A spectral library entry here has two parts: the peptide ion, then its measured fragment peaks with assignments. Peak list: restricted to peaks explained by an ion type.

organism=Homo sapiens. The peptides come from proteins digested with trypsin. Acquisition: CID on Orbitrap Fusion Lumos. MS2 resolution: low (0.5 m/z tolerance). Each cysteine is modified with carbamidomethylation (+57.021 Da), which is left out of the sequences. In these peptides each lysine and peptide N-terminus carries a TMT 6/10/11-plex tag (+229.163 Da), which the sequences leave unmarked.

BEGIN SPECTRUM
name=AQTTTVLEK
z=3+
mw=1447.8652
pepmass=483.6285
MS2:
309.7 227 = y3 2+; 376.3 508 = y1; 377.3 57 = y1 isotope
407.3 568 = b6-H2O 2+; 416.3 342 = b6 2+; 429.3 31 = b2
472.9 999 = b7 2+; 477.6 109 = precursor-H2O 3+; 502.3 145 = a3
505.4 537 = y2; 506.3 65 = y2 isotope; 537.3 437 = b8 2+
600.4 30 = y3-H2O; 618.4 345 = y3; 619.3 45 = y3 isotope
732.5 71 = b5; 831.5 219 = b6; 832.5 32 = b6 isotope
END SPECTRUM
Confidence: 0.99

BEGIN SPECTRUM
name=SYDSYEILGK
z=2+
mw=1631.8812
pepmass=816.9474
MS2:
317.2 67 = b1; 376.2 113 = y1; 433.3 168 = y2
546.3 351 = y3; 547.3 41 = y3 isotope; 595.3 785 = b3
596.4 142 = b3 isotope; 659.5 331 = y4; 807.9 383 = precursor-H2O 2+
845.4 114 = b5; 933.5 219 = y6-H2O; 934.4 145 = y6-H2O isotope
956.5 56 = b6-H2O; 974.4 477 = b6; 1020.6 77 = y7-H2O
1038.6 999 = y7; 1039.7 122 = y7 isotope; 1087.5 383 = b7
1088.4 65 = b7 isotope; 1153.6 112 = y8; 1200.6 303 = b8
1257.6 95 = b9; 1316.7 74 = y9
END SPECTRUM
Confidence: 0.99